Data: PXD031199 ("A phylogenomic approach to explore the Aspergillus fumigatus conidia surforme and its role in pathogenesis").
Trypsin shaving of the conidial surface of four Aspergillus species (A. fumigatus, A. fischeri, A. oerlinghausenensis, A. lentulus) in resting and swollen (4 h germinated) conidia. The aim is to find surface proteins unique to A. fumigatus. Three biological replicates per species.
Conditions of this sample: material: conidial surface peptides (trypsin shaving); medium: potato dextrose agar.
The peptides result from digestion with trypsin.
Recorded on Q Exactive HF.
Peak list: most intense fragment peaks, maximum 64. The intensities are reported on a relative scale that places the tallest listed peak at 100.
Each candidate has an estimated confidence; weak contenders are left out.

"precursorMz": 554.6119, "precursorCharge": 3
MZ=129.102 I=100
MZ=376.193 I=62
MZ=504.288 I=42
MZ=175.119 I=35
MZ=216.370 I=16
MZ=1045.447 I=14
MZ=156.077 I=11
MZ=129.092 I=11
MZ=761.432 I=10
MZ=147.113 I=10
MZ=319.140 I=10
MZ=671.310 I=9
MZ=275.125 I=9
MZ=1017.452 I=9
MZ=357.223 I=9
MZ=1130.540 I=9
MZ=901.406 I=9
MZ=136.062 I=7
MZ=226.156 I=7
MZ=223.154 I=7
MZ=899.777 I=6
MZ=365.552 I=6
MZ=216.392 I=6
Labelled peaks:
mz,ion
175.119,y1 +R
376.193,y4 +GSG
504.288,y5 +K
761.432,y8 +SGI
671.310,b6
901.406,b8 +TE
1045.447,b10 +SG
1017.452,a10
Best candidate: AQDRAETESGIKGSGR 90%
PTMs: none
Theoretical neutral mass: 1660.8129 Da
Residues whose order the peaks leave open: A1-E6, T7-E8, S9-G10, G13-G15